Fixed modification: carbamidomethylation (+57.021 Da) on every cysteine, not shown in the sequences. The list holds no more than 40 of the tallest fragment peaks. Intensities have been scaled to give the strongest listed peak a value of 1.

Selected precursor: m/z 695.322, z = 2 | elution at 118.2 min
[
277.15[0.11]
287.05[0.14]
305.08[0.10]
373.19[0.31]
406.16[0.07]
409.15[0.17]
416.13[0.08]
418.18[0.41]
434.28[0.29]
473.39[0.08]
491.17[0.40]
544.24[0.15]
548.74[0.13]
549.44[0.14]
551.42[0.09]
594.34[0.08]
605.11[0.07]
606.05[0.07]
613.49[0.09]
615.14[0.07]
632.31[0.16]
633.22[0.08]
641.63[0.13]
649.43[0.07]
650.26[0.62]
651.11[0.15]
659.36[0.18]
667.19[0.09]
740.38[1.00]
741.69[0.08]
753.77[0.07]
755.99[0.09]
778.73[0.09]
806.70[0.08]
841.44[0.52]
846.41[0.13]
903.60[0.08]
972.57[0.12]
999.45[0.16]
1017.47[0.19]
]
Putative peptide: (+26.02)-DYLMTPVGNPEGA (good)
Intensity explained: 61%; Cleavages seen: 7 of 12; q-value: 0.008; Protein: Fructose-bisphosphate aldolase (fba1, P36580); Position in protein: 308-320; Precursor neutral mass: 1388.629 Da; Residues the ladder does not order: D1-Y2, P6-V7, P10-A13
Ion assignments: a_2 = 277.15, b_2-H2O = 287.05, b_2 = 305.08, y_4 = 373.19, b_3 = 418.18, y_6 = 544.24, b_5-H2O = 632.31, b_5 = 650.26, b_5 iso1 = 651.11, y_8 = 740.38, y_9 = 841.44, b_7 = 846.41, b_8 = 903.60, y_10 = 972.57, b_9-H2O = 999.45, b_9 = 1017.47

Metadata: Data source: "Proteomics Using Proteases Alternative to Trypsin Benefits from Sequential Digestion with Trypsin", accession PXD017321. Species sampled: Schizosaccharomyces pombe OY26. Instrument: LTQ Orbitrap Elite (fragmentation by CID). Low-resolution MS/MS; allow 0.5 m/z on fragment masses.